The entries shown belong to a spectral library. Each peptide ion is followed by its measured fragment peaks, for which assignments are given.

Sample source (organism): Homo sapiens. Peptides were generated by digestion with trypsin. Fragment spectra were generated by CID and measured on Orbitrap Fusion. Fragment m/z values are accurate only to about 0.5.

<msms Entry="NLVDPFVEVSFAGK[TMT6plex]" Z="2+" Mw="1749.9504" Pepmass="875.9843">
<mz_array>327.14 376.19 433.22 442.20 504.31 562.31 583.87 651.35 655.34 712.89 738.34 755.37 762.39 785.32 786.24 837.41 858.01 864.00 864.83 867.11 914.42 936.07 966.45 993.99 996.47 1013.48 1032.52 1065.48 1091.49 1100.40 1116.98 1125.74 1247.55 1279.63 1280.63 1309.68 1318.55 1346.68 1375.55 1424.73</mz_array>
<intensity_array>16 35 49 13 41 18 22 33 31 15 72 11 21 39 9 32 11 22 12 21 18 11 67 9 12 41 18 14 14 22 18 20 16 23 15 100 38 12 18 67</intensity_array>
<annotation>"b3" "y1" "y2" "b4" "y3" "" "" "y4" "y10^2+" "y11^2+" "y5" "" "y12^2+" "b7" "b7 isotope" "y6" "" "" "" "prec-H2O^2+" "b8" "" "y7" "" "b9-NH3" "b9" "" "y8" "" "b10" "" "" "b11" "" "" "y10" "b12" "" "b13" "y11"</annotation>
</msms>
Probability: 99%